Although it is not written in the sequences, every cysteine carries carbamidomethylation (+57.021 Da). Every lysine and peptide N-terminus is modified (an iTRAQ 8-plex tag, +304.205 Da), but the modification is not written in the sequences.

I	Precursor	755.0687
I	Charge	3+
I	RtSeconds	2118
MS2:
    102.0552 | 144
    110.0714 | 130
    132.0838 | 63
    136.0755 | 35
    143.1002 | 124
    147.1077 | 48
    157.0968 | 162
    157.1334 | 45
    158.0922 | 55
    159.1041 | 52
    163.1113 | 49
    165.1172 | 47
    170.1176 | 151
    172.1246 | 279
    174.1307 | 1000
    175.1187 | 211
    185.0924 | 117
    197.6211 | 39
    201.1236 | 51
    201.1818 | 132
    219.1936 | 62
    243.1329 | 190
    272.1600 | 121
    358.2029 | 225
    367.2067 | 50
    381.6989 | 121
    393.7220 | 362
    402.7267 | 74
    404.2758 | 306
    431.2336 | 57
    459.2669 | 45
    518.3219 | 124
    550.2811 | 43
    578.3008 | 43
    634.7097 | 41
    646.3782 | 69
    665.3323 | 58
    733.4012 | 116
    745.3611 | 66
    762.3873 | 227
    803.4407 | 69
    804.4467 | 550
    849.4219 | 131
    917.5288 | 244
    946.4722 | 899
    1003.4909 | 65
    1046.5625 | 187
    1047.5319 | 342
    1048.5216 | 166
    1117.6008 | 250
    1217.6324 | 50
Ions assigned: [(175.1187, "y1 +R"), (431.2336, "y3 +QQ"), (578.3008, "y4 +F"), (665.3323, "y5 +S"), (762.3873, "y6 +P"), (381.6989, "y6(2+)"), (849.4219, "y7 +S"), (946.4722, "y8 +P"), (1047.5319, "y9 +T"), (1217.6324, "y11 +AV"), (404.2758, "b1 +V"), (518.3219, "b2 +N"), (646.3782, "b3 +Q"), (733.4012, "b4 +S"), (804.4467, "b5 +A"), (917.5288, "b6 +L"), (1046.5625, "b7 +E"), (1117.6008, "b8 +A"), (158.0922, "y1-NH3"), (745.3611, "y6-NH3"), (157.0968, "int. PS-CO"), (185.0924, "int. PS"), (201.1236, "int. VT"), (243.1329, "int. LE"), (272.1600, "int. SAL"), (102.0552, "Imm-E")]
Candidates, best first:
  VNQSALEAVTPSPSFQQR (prob. 99%)
Calculated mass: 2262.1911 Da | Explained intensity: 59% | Precursor neutral mass: 2262.184 Da | Residues whose order the peaks leave open: none

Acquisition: enzyme=trypsin. Tandem mass spectra were obtained on Q Exactive.